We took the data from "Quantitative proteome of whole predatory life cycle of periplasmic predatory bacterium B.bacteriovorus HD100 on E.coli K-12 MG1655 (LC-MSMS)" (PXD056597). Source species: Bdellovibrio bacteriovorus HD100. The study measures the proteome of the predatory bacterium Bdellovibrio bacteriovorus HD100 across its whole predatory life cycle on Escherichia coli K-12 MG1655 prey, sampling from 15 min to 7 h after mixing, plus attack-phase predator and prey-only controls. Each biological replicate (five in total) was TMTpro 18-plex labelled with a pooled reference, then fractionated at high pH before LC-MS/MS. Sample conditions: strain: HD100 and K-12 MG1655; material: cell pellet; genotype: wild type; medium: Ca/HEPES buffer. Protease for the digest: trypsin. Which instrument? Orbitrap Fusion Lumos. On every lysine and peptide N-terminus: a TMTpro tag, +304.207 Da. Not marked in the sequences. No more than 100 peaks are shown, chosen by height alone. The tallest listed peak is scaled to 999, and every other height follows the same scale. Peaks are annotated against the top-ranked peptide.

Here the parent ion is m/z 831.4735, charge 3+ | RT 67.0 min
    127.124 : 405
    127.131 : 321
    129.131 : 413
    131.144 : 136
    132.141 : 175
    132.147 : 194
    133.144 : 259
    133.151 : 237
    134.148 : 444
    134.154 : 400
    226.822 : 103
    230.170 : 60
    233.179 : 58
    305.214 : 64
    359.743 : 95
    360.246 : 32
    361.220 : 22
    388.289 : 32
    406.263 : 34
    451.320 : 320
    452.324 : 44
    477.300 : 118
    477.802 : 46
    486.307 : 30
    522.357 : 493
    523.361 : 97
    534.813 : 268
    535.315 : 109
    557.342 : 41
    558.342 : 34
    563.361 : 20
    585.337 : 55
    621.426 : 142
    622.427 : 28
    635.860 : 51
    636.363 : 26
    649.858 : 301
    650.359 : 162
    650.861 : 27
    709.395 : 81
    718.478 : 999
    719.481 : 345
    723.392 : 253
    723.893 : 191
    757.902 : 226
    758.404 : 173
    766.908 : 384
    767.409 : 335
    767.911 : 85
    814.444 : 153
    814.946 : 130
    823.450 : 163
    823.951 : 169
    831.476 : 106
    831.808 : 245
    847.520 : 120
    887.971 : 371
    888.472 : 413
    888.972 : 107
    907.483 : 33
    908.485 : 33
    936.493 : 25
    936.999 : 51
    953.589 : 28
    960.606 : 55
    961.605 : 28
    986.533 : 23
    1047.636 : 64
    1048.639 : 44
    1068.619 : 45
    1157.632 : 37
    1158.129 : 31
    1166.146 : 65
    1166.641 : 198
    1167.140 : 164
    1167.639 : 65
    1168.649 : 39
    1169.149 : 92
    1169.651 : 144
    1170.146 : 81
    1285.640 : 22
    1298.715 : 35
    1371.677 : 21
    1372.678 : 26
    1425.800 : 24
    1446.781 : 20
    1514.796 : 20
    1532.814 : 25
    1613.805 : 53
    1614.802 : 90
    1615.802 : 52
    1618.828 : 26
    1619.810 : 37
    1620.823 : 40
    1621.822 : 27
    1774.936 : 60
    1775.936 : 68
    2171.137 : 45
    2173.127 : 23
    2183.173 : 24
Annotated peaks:
451.32	y1 +K
522.36	y2 +A
621.43	y3 +V
718.48	y4 +P
359.74	y4^2+
847.52	y5 +E
960.61	y6 +L
1047.64	y7 +S
406.26	b1 +T
953.59	b3 +KD
477.30	b3^2+
1068.62	b4 +D
534.81	b4^2+
585.34	b5^2+ +T
1298.72	b6 +E
649.86	b6^2+
723.39	b7^2+ +F
1532.81	b8 +S
766.91	b8^2+
823.45	b9^2+ +L
1774.94	b10 +E
887.97	b10^2+
936.49	b11^2+ +P
1514.80	b8-H2O
757.90	b8-H2O^2+
814.44	b9-H2O^2+
831.48	precursor^3+
305.21	whole tag
127.12	reporter ion
127.13	reporter ion
129.13	reporter ion
131.14	reporter ion
132.14	reporter ion
132.15	reporter ion
133.14	reporter ion
133.15	reporter ion
134.15	reporter ion
134.15	reporter ion
360.25	y4^2+ M+1
452.32	y1 M+1
477.80	b3^2+ M+1
523.36	y2 M+1
535.32	b4^2+ M+1
622.43	y3 M+1
650.36	b6^2+ M+1
650.86	b6^2+ M+2
719.48	y4 M+1
723.89	b7^2+ M+1
758.40	b8-H2O^2+ M+1
767.41	b8^2+ M+1
767.91	b8^2+ M+2
814.95	b9-H2O^2+ M+1
823.95	b9^2+ M+1
831.81	precursor^3+ M+1
888.47	b10^2+ M+1
888.97	b10^2+ M+2
937.00	b11^2+ M+1
961.61	y6 M+1
1048.64	y7 M+1
1775.94	b10 M+1
Suggested sequence: TKDDTEFSLEPVAK (near certain, 99%)
Modifications: only the fixed ones
Formula: C93[13C]21H185N19[15N]6O35
Theoretical neutral mass: 2491.3992 Da
Cleavages seen: 12 of 13
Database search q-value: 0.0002
Precursor neutral mass: 2491.399 Da
Stretches of unproven order: K2-D3